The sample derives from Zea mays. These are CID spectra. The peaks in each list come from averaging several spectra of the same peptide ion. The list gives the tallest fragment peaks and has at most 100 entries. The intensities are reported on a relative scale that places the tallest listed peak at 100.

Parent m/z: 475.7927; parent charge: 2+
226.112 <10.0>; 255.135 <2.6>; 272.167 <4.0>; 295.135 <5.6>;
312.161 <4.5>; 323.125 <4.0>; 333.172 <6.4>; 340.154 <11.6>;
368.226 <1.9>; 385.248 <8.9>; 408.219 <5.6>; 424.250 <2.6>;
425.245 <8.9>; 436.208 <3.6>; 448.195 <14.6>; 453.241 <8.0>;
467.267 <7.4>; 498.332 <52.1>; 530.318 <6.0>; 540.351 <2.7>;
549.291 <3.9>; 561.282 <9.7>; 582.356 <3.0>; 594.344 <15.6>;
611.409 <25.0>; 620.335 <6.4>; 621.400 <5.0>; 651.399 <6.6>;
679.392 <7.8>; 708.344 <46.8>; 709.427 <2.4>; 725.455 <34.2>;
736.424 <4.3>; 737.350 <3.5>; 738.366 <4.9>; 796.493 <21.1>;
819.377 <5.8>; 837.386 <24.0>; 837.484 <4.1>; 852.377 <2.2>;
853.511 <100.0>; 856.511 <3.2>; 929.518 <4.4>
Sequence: PGANILLPR
How sure: secure
Matched intensity: 63%
Stretches of unproven order: P8-R9
Assigned peaks:
226.112 b3
255.135 y2-NH3
272.167 y2
312.161 a4
323.125 b4-NH3
340.154 b4
368.226 y3-NH3
385.248 y3
425.245 a5
436.208 b5-NH3
453.241 b5
467.267 p-NH3(2+)
498.332 y4
549.291 b6-NH3
611.409 y5
651.399 a7
679.392 b7
725.455 y6
796.493 y7
853.511 y8